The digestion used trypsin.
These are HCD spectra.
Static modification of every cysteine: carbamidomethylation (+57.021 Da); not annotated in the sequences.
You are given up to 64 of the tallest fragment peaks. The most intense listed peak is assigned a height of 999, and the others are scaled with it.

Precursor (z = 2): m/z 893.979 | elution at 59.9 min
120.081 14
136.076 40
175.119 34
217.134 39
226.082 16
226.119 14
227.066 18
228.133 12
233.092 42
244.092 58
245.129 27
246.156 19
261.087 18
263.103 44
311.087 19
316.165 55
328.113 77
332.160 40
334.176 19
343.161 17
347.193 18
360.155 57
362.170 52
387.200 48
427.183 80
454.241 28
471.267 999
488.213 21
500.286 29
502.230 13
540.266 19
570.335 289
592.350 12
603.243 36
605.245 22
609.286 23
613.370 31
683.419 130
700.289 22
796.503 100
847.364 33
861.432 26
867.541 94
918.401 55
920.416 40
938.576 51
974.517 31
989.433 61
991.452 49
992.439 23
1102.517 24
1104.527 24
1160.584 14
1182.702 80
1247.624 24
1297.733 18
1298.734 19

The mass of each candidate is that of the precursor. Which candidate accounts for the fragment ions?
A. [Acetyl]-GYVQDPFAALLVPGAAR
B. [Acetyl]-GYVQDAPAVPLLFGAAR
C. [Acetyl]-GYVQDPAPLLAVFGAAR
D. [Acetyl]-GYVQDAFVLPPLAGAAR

Option A.

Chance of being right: 99%
Identified fragments:
Imm-F 120.08
Imm-Y 136.08
y1 175.12
internal PF-CO 217.13
internal PGA 226.12
internal VQ 228.13
internal QD 244.09
internal PF 245.13
y2 246.16
b2 263.10
internal PFA 316.17
a3 334.18
internal VQD 343.16
internal DPF 360.16
b3 362.17
internal PFAA 387.20
y5-NH3 454.24
y5 471.27
internal QDPF 488.21
internal PFAAL 500.29
y6 570.34
internal PFAALL 613.37
y7 683.42
y8 796.50
y9 867.54
b8 920.42
y10 938.58
b9 991.45
b10 1104.53
y12 1182.70
y13 1297.73
y13+i 1298.73